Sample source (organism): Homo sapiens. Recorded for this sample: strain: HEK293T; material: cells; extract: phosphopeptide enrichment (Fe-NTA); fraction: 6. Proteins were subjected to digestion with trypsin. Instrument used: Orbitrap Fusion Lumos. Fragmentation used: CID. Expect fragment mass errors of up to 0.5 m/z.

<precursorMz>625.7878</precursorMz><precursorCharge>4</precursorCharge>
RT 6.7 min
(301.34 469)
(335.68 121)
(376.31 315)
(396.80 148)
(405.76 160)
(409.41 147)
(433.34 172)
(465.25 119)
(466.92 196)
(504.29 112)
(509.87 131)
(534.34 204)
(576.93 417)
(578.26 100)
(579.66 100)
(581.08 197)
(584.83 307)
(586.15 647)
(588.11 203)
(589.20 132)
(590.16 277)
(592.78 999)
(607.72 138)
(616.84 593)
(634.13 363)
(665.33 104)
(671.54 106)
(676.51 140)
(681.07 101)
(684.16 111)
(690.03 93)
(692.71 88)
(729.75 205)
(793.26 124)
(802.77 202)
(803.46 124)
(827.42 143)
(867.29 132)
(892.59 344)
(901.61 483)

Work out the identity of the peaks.
376.31  y1 +K(tmt)
504.29  y2 +Q
301.34  y3++ +P
729.75  b12++
802.77  b13++ +M(ox)
867.29  b14++ +Q
901.61  b15-H3PO4++

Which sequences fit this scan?
(tmt)-TESSPSEASQHSM(ox)QS(ph)PQK(tmt) [very likely]

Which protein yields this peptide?
Sex comb on midleg-like protein 2 (SCML2, Q9UQR0), residues 253 to 270.

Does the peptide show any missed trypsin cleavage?
None.

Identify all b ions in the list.
b12, b13 and b14.

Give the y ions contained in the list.
y1, y2 and y3.